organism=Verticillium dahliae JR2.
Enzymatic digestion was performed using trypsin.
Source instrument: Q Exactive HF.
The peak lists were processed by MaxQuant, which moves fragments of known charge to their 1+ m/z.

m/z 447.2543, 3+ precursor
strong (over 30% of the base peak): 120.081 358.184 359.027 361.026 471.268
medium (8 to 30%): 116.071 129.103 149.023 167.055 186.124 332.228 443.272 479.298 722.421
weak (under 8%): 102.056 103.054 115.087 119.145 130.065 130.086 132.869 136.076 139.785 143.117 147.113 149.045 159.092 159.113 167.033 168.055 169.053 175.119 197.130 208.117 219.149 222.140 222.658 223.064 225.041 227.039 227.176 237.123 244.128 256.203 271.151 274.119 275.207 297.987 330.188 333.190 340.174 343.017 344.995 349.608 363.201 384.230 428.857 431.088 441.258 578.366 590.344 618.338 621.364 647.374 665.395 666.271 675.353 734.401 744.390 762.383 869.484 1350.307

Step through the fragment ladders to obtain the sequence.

At charge 3+, a precursor m/z of 447.2543 gives a neutral mass of 1338.741 Da.

y series (read from the C-terminus; start 19.018, water plus a proton):
y1 147.113: +128.095 = K
y2 275.207: +128.094 = K
y3 332.228: +57.021 = G
y4 479.298: +147.070 = F
y5 578.366: +99.068 = V
y6 665.395: +87.029 = S
y7 722.421: +57.026 = G
y8 869.484: +147.063 = F
Last y ion to whole peptide (MH+): 470.26 = a stretch that the mass alone does not identify

The b series goes from the N-terminus, and its starting value is a proton (1.007):
b2 271.151: +270.144 = a gap, perhaps N + R
b3 358.184: +87.033 = S
b4 471.268: +113.084 = L/I
b5 618.338: +147.070 = F
b6 675.353: +57.015 = G
b7 762.383: +87.030 = S

Partial sequence: [270.144]SLFGSVFGKK. L = Leu or Ile.

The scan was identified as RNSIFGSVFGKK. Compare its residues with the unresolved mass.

RN weighs 270.144, for the gap of 270.144.
Whole peptide: calculated 1338.741 Da, measured 1338.741.

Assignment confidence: 99%
Assignments: immonium F at 120.081, y1-H2O at 129.103, y1-NH3 at 130.086, y1 at 147.113, internal GK at 186.124, internal GSV at 244.128, b2 at 271.151, y2 at 275.207, a3 at 330.188, y3 at 332.228, internal FGK at 333.190, b3-H2O at 340.174, b3 at 358.184, a4 at 443.272, b4 at 471.268, y4 at 479.298, y5 at 578.366, a5 at 590.344, b5 at 618.338, y6 at 665.395, b6 at 675.353, y7 at 722.421, b7 at 762.383, y8 at 869.484